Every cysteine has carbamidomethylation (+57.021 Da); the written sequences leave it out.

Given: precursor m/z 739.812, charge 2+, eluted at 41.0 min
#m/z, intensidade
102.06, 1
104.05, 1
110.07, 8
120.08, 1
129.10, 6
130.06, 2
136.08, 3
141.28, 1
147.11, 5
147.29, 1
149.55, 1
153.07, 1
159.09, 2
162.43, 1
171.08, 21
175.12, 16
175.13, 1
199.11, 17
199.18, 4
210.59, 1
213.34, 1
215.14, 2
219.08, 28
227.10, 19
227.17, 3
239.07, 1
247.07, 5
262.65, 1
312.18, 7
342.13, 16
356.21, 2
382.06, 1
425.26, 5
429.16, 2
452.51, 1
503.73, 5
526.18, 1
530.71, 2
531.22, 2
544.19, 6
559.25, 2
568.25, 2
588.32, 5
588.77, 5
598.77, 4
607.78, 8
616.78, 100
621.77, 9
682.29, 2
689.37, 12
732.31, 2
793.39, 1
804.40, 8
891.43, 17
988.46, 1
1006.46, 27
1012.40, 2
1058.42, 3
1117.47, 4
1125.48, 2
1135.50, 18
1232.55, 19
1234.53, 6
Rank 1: DMPEDSDTYLHR - 0.99
Modifications: none
Chemical formula: C61H91N17O24S
Theoretical neutral mass: 1477.6144 Da
Bond coverage: 11 of 11
Precursor neutral mass: 1477.609 Da
Order taken from the database: none
Peak identities: immonium E 102.06; immonium M 104.05; immonium H 110.07; immonium Y 136.08; y1 175.12; int. PE-CO 199.11; a2 219.08; int. PE 227.10; b2 247.07; y2 312.18; int. PED 342.13; y3 425.26; int. PEDS 429.16; y8(2+) 503.73; int. PEDSD 544.19; y9-H2O(2+) 559.25; y9(2+) 568.25; y4 588.32; y10-H2O(2+) 607.78; y10(2+) 616.78; y11(2+) 682.29; y5 689.37; y6 804.40; y7 891.43; y8 1006.46; y9 1135.50; y10 1232.55

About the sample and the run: The sample material stems from Homo sapiens. Conditions of this sample: strain: K562; treatment: none (nuclear proteome); extract: nuclear extract, FASP digest; method: label-free, SAX fractionation; fraction: SAX pH 5. Peptide fragmentation: HCD.